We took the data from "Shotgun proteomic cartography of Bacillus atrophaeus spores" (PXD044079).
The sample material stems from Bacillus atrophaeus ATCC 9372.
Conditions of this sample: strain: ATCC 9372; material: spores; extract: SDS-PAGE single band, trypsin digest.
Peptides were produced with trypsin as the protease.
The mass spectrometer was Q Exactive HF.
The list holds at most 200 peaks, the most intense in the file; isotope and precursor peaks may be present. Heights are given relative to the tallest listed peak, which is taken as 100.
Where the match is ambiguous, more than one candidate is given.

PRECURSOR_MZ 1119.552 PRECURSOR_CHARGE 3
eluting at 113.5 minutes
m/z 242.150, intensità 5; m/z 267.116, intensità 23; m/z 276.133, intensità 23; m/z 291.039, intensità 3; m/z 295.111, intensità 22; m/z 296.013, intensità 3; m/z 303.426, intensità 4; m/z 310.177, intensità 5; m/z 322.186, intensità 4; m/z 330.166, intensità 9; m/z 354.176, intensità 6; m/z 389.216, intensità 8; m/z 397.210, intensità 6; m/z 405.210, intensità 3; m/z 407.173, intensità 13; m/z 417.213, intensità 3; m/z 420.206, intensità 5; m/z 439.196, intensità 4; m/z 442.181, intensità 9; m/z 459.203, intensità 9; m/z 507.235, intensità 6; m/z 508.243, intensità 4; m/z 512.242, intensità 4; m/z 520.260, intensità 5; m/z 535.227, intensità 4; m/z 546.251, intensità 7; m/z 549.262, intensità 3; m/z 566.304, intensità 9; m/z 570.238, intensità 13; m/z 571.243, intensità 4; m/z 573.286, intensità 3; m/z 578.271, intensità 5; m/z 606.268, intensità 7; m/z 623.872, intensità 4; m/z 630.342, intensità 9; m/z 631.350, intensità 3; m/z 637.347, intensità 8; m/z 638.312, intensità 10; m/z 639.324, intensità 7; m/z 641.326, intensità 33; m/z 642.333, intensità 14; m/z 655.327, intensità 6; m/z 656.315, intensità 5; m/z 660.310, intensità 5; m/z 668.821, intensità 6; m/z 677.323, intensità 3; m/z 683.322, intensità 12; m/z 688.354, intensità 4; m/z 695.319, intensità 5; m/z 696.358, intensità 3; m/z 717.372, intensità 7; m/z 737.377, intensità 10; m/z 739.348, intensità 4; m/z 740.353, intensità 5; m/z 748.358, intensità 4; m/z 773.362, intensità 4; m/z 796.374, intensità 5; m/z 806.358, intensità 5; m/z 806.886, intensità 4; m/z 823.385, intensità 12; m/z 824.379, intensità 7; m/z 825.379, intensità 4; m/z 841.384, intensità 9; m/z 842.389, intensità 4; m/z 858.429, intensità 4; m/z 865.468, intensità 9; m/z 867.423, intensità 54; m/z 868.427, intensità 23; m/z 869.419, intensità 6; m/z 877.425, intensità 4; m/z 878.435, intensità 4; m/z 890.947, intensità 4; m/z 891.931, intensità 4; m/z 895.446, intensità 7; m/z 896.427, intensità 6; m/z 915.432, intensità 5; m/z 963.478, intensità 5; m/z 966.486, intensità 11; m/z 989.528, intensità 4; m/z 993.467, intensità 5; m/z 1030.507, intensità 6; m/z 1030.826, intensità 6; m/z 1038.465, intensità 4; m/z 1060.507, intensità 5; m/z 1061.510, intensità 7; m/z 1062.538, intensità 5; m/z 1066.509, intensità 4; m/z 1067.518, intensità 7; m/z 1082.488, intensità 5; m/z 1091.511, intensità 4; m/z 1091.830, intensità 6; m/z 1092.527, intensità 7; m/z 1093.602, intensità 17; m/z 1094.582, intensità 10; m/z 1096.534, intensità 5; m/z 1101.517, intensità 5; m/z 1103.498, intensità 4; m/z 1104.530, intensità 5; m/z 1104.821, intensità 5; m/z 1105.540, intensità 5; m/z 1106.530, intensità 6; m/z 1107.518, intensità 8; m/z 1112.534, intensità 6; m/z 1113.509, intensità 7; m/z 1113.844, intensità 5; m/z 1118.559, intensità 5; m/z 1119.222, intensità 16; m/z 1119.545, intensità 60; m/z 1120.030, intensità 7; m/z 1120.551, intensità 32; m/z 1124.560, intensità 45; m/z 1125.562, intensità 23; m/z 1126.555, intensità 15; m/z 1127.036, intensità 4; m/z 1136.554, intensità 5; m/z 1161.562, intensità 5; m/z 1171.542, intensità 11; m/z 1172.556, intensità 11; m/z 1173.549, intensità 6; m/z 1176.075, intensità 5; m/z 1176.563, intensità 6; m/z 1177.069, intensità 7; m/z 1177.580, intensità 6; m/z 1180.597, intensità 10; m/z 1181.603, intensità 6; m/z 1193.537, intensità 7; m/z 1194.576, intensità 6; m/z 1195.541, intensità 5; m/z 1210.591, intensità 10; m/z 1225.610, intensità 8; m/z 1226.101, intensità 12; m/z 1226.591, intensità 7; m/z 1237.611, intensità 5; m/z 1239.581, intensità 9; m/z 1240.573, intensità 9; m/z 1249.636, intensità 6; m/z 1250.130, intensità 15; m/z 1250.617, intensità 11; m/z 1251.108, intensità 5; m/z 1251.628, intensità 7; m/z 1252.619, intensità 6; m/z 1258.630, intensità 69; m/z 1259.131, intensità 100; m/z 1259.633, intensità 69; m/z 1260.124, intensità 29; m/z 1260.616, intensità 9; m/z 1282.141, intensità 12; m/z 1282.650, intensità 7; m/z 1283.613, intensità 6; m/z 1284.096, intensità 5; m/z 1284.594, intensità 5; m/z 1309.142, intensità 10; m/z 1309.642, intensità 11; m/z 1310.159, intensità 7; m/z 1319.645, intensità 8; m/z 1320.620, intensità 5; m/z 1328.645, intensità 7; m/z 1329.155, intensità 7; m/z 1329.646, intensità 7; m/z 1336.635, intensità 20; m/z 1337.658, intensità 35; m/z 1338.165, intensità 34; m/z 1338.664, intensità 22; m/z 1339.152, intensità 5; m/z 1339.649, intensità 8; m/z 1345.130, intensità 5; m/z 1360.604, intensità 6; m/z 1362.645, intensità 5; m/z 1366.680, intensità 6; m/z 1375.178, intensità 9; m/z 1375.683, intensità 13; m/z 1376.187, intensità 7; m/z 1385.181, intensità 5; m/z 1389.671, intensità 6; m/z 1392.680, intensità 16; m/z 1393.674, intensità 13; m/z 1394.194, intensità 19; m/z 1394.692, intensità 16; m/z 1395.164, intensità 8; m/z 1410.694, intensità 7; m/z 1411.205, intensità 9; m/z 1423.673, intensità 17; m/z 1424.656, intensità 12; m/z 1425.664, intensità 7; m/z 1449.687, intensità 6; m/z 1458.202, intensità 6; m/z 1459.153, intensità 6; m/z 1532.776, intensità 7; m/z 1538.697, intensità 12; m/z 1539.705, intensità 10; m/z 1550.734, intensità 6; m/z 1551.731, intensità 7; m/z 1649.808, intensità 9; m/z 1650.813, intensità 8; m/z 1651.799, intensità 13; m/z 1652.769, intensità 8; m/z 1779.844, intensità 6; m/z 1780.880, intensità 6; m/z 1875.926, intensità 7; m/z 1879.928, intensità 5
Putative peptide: YMFQLGTPPSINEVKIDSPN(deam)GTVPEPFSYK
Assignment confidence: firm, 99%
Modifications: deamidation on N20
Bond coverage: 21 of 29
Source protein: OxdC1 (BATR1942_09125, A0ABM5LXZ9)
Protein positions: 206-235
Protein's organism: Bacillus atrophaeus
Neutral mass: 3355.634 Da
Order taken from the database: Y1-M2, S10-I11, N12-V14, P24-E25, P26-F27, Y29-K30
Marked peaks: int. QL (242.150); a2 (267.116); int. FQ (276.133); b2 (295.111); y2 (310.177); int. FQL (389.216); y3 (397.210); int. MFQ (407.173); b3 (442.181); int. MFQL (520.260); b4 (570.238); b4 isotope (571.243); int. PPSINE (638.312); y5 (641.326); y5 isotope (642.333); a5 (655.327); y12-NH3 2+ (660.310); y12 2+ (668.821); b5 (683.322); b6 (740.353); b7-H2O (823.385); b7 (841.384); b7 isotope (842.389); y7 (867.423); y7 isotope (868.427); y8 (966.486); y19 2+ (1061.510); y9 (1067.518); b10-H2O (1104.530); b10-H2O isotope (1105.540); y10-H2O (1106.530); y10-NH3 (1107.518); precursor 3+ (1119.545); y10 (1124.560); y10 isotope (1125.562); b21-H2O 2+ (1136.554); y21 2+ (1161.562); y11 (1239.581); y11 isotope (1240.573); y23-H2O 2+ (1249.636); y23-NH3 2+ (1250.130); y23 2+ (1258.630); y23 2+ isotope (1259.131); y23 2+ 2nd isotope (1259.633); y23 2+ 3rd isotope (1260.124); y24 2+ (1309.142); y24 2+ isotope (1309.642); y25-H2O 2+ (1328.645); y25-H2O 2+ isotope (1329.155); y25-H2O 2+ 2nd isotope (1329.646); y12 (1336.635); y25 2+ (1337.658); y25 2+ isotope (1338.165); y25 2+ 2nd isotope (1338.664); y26-H2O 2+ (1385.181); y26 2+ (1394.194); y26 2+ isotope (1394.692); y13 (1423.673); y14 (1538.697); y14 isotope (1539.705); y15 (1651.799); y16 (1779.844)